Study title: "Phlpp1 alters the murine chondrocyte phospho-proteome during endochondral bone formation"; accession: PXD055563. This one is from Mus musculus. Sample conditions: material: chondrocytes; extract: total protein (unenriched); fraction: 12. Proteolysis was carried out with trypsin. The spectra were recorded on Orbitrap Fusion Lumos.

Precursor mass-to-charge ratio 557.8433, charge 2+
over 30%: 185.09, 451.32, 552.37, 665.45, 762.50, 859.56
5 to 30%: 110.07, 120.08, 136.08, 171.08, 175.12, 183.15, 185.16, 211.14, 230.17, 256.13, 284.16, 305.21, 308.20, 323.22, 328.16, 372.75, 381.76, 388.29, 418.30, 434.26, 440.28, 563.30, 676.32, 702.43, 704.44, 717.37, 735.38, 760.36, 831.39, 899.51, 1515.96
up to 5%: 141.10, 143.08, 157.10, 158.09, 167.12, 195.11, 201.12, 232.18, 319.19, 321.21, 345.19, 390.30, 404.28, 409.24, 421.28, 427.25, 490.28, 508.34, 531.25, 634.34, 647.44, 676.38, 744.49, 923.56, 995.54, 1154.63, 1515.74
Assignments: 451.32 [y1], 552.37 [y2], 665.45 [y3], 762.50 [y4], 381.76 [y4^2+], 859.56 [y5], 185.09 [b2], 256.13 [b3], 647.44 [y3-18], 744.49 [y4-18], 372.75 [y4-18^2+], 421.28 [y5-18^2+], 157.10 [a2], 143.08 [internal AA], 167.12 [internal PP-28], 183.15 [internal PL-28], 195.11 [internal PP], 211.14 [internal PL], 308.20 [internal PPL], 409.24 [internal PPLT], 305.21 [intact tag]
Sequence: [Acetyl]-AAAPPLTK[TMTpro]
Reliability: confident
Competing matches: none found
Elemental formula: C45[13C]7H88N10[15N]2O14
Monoisotopic mass: 1113.6719 Da
Mass error: +0.2 ppm
Cleavages seen: 6 of 7
From protein: BUD13 homolog (Bud13, Q8R149)
Taxon: Mus musculus